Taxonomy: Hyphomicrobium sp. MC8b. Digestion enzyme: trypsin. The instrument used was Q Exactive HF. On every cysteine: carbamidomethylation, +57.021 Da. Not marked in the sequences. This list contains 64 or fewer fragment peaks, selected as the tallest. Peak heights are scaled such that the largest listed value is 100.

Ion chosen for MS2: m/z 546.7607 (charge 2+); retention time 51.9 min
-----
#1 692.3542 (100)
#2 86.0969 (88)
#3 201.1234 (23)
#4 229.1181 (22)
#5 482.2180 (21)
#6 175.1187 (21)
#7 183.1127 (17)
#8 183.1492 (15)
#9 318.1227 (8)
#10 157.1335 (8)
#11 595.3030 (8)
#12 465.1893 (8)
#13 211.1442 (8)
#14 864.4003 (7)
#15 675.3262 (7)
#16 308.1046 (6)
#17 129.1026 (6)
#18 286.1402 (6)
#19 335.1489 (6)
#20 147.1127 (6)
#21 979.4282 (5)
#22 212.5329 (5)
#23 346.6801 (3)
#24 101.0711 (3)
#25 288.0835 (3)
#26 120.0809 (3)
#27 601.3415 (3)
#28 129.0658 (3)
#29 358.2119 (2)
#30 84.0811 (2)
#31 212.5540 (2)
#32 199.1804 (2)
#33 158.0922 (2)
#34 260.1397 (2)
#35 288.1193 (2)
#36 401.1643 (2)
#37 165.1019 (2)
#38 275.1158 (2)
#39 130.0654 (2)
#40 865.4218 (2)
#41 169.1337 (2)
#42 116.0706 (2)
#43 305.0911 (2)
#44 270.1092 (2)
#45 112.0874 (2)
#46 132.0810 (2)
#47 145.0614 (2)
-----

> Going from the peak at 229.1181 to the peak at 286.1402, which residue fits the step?
Measured gap 57.0221 versus residue mass 57.0215: a match to glycine (G).

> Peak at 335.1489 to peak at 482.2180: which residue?
The gap comes to 147.0691. The residue that fits is phenylalanine (F), residue mass 147.0684.

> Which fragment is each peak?
692.3542: y5+, 86.0969: imm(L/I), 201.1234: a2+, 229.1181: b2+, 482.2180: y3+, 175.1187: y1+, 183.1492: internal-PI-CO, 318.1227: y2-NH3+, 595.3030: y4+, 465.1893: y3-NH3+, 211.1442: internal-PI, 864.4003: y7+, 675.3262: y5-NH3+, 308.1046: internal-FC, 286.1402: b3+, 335.1489: y2+, 979.4282: y8+, 346.6801: y5++, 288.0835: internal-DGD, 120.0809: imm(F), 358.2119: internal-PIF, 158.0922: y1-NH3+, 401.1643: b4+, 270.1092: internal-GDP, 112.0874: imm(R-NH3)

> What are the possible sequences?
LDGDPIFCR - 99%

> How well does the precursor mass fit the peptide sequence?
By calculation the m/z is 546.7608, which means an error of -0.1 ppm.

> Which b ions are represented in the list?
b2, b3 and b4.

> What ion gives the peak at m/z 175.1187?
The signal at m/z 175.1187 is annotated y1+: the last residue (R), charge 1+.

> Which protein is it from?
Glucoamylase (Glucan-1,4-alpha-glucosidase), GH15 family (SAMN04488557_1677, A0A1I7NDM0, Hyphomicrobium facile), residues 41 to 49.